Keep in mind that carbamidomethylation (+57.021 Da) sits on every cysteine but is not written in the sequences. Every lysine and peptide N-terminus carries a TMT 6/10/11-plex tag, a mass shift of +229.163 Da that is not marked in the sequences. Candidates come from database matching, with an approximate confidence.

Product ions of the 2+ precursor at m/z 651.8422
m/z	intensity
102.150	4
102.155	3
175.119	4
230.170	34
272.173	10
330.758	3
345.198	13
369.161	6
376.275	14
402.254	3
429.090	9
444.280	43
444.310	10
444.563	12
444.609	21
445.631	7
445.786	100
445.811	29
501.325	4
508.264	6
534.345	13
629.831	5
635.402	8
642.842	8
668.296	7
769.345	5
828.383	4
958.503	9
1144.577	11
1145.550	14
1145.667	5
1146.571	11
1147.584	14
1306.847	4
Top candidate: DYCTSAK
P(correct): 0.99
Calculated mass: 1301.6691 Da | Error: +0.5 ppm | Cleavages seen: 5 of 6 | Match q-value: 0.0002 | Protein: COP9 signalosome complex subunit 1 (Gps1, P97834) | Protein positions: 170-176 | Protein's organism: Rattus norvegicus | Neutral mass: 1301.670 Da
Peak assignments: {"whole tag": 230.170, "b1": 345.198, "y1": 376.275, "b2": 508.264, "y3": 534.345, "y4": 635.402, "p-H2O^2": 642.842, "b3": 668.296, "b4": 769.345, "y6": 958.503}

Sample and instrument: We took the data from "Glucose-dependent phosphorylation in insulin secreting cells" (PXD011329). Sample: Rattus norvegicus. The sample: strain: INS-1E; material: cell lysate; medium: Krebs-Ringer bicarbonate HEPES buffer; multiplexed conditions: high glucose 16.7 mM and low glucose 2.5 mM at 5, 30 and 60 min. Protein cleavage by trypsin. Instrument used: LTQ Orbitrap Elite.